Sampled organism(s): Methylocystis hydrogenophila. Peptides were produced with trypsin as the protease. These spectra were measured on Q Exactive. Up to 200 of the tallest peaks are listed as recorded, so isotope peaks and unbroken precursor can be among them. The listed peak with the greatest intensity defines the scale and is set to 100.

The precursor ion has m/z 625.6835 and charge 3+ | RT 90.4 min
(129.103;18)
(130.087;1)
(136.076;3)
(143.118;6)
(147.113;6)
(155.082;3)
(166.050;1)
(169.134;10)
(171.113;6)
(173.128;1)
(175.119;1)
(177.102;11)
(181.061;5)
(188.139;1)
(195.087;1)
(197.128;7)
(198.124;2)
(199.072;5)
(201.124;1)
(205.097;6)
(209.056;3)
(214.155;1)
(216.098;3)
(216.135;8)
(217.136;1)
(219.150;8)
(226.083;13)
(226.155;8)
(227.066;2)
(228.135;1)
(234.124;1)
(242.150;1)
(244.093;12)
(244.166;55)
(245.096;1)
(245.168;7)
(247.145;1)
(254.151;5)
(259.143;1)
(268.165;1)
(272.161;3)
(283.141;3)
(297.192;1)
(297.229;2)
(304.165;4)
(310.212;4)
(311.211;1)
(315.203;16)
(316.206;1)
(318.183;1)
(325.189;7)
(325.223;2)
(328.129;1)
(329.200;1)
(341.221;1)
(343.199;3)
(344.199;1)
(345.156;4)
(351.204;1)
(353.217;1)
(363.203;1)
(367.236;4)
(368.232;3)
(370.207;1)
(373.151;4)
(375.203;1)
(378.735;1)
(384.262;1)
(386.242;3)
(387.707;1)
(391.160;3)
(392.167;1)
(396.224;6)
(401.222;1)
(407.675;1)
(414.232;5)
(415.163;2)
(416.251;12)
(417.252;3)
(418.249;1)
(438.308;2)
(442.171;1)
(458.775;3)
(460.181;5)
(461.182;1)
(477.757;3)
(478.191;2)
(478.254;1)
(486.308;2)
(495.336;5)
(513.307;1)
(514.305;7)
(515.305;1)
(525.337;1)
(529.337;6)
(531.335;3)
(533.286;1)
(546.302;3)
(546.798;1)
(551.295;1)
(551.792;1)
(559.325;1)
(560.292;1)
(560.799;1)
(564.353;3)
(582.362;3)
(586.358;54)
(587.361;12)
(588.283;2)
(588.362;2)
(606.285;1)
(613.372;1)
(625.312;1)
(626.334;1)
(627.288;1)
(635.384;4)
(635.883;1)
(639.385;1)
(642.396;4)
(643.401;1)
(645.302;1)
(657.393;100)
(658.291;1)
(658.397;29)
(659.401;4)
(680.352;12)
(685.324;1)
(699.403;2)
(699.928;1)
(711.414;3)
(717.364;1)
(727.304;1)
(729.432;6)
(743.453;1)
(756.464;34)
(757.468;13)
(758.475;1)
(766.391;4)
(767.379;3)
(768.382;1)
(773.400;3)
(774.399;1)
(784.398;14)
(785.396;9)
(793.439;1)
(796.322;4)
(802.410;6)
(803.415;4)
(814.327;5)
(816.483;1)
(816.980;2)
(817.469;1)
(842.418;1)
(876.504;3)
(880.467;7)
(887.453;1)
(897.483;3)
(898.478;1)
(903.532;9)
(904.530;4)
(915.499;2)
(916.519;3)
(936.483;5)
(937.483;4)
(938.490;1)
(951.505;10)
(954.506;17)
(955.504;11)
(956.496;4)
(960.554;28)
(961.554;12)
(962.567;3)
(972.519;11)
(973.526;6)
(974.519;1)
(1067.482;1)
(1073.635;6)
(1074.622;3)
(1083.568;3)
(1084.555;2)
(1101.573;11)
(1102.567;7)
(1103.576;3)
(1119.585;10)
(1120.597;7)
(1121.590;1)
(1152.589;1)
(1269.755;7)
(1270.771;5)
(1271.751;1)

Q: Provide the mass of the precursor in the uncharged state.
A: With 1.00728 as the proton mass, (m/z − 1.00728) × 3 = 1874.029 Da.

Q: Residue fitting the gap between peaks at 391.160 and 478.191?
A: For a gap of 87.031, the match is serine (S), with residue mass 87.032.

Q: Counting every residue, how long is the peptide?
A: Length: 18 residues.

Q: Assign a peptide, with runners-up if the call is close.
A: ENFSKPVIGFVAGLTAPK
Confidence: 99%

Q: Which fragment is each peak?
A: 129.103: y1-H2O, 130.087: y1-NH3, 143.118: IG-CO internal, 147.113: y1, 169.134: PV-CO internal, 171.113: IG internal, 177.102: GF-CO internal, 188.139: SK-CO internal, 197.128: PV internal, 198.124: SK-H2O internal, 205.097: GF internal, 216.098: a2, 216.135: SK internal, 217.136: SK internal iso1, 219.150: FV-CO internal, 226.083: b2-H2O, 226.155: y2-H2O, 227.066: b2-NH3, 228.135: VAG internal, 242.150: AGL internal, 244.093: b2, 244.166: y2, 245.096: b2 iso1, 245.168: y2 iso1, 247.145: FV internal, 254.151: GLT-H2O internal, 272.161: GLT internal, 297.192: y3-H2O, 304.165: GFV internal, 310.212: PVI internal, 315.203: y3, 316.206: y3 iso1, 318.183: IGF internal, 325.223: KPV internal, 329.200: y7²⁺, 341.221: VAGL internal, 343.199: AGLT internal, 344.199: AGLT internal iso1, 363.203: FSK internal, 367.236: PVIG internal, 373.151: b3-H2O, 375.203: GFVA internal, 378.735: y8²⁺, 391.160: b3, 416.251: y4, 417.252: VIGF internal, 438.308: KPVI internal, 460.181: b4-H2O, 461.182: b4-H2O iso1, 477.757: b9-H2O²⁺, 478.191: b4, 478.254: b9-H2O²⁺ iso1, 514.305: PVIGF internal, 515.305: PVIGF internal iso1, 529.337: y5, 551.295: b10-H2O²⁺, 560.292: b10²⁺, 586.358: y6, 587.361: y6 iso1, 588.283: b5-H2O, 588.362: y6 iso2, 606.285: b5, 613.372: PVIGFV internal, 635.384: y13²⁺, 635.883: y13²⁺ iso1, 639.385: y7-H2O, 657.393: y7, 658.397: y7 iso1, 659.401: y7 iso2, 756.464: y8, 757.468: y8 iso1, 758.475: y8 iso2, 784.398: b7-H2O, 785.396: b7-H2O iso1, 802.410: b7, 803.415: b7 iso1, 816.483: y16²⁺, 816.980: y16²⁺ iso1, 897.483: b8-H2O, 898.478: b8-H2O iso1, 903.532: y9, 904.530: y9 iso1, 915.499: b8, 954.506: b9-H2O, 955.504: b9-H2O iso1, 960.554: y10, 961.554: y10 iso1, 972.519: b9, 973.526: b9 iso1, 1073.635: y11, 1101.573: b10-H2O, 1102.567: b10-H2O iso1, 1103.576: b10-H2O iso2, 1119.585: b10, 1120.597: b10 iso1, 1269.755: y13

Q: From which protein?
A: Succinate--CoA ligase [ADP-forming] subunit alpha (sucD, A0A9W6LTQ1, Methylocystis echinoides), residues 228 to 245; it is shared, with other genes numbering 1.

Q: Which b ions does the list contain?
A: b2, b3, b4, b5, b7, b8, b9 and b10.

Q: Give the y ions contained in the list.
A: y1, y2, y3, y4, y5, y6, y7, y8, y9, y10, y11, y13 and y16.